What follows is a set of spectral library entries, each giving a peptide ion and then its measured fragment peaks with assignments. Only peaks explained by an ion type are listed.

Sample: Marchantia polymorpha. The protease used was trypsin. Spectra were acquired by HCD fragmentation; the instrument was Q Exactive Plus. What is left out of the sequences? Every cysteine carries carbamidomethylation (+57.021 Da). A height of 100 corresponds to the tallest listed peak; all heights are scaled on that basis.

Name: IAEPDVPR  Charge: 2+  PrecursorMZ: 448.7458
```text
#1 102.055:9 imm. E
#2 157.133:51 a_2
#3 158.092:2 y_1-NH3
#4 169.133:1 int(VP-CO)
#5 173.091:3 int(AE-CO)
#6 175.119:9 y_1
#7 185.128:72 b_2
#8 197.128:2 int(VP)
#9 201.086:11 int(AE)
#10 213.086:4 int(PD)
#11 255.145:12 y_2-NH3
#12 272.171:40 y_2
#13 286.176:2 a_3
#14 292.163:26 y_5²⁺
#15 312.156:3 int(PDV)
#16 314.170:7 b_3
#17 354.213:1 y_3-NH3
#18 371.239:48 y_3
#19 469.241:2 y_4-NH3
#20 486.266:13 y_4
#21 566.292:3 y_5-NH3
#22 583.319:100 y_5
#23 694.352:8 y_6-H2O
#24 712.361:27 y_6
#25 765.384:2 y_7-H2O
#26 783.398:41 y_7
```
Reliability: almost certain

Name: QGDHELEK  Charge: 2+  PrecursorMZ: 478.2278
```text
#1 101.071:6 a_1
#2 102.055:5 imm. E
#3 129.102:33 y_1-H2O
#4 130.086:19 y_1-NH3
#5 147.112:38 y_1
#6 258.143:10 y_2-H2O
#7 283.100:4 b_3-H2O
#8 328.173:7 y_5²⁺
#9 389.236:8 y_3
#10 396.167:4 b_7-H2O²⁺
#11 421.144:8 b_4-NH3
#12 469.222:50 precursor-H2O²⁺
#13 469.715:100 precursor-NH3²⁺
#14 518.274:9 y_4
#15 549.205:6 b_5-H2O
#16 550.188:22 b_5-NH3
#17 662.283:6 b_6-H2O
#18 663.266:16 b_6-NH3
#19 680.286:3 b_6
#20 791.321:6 b_7-H2O
#21 792.317:16 b_7-NH3
#22 809.350:3 b_7
#23 827.375:3 y_7
```
Reliability: almost certain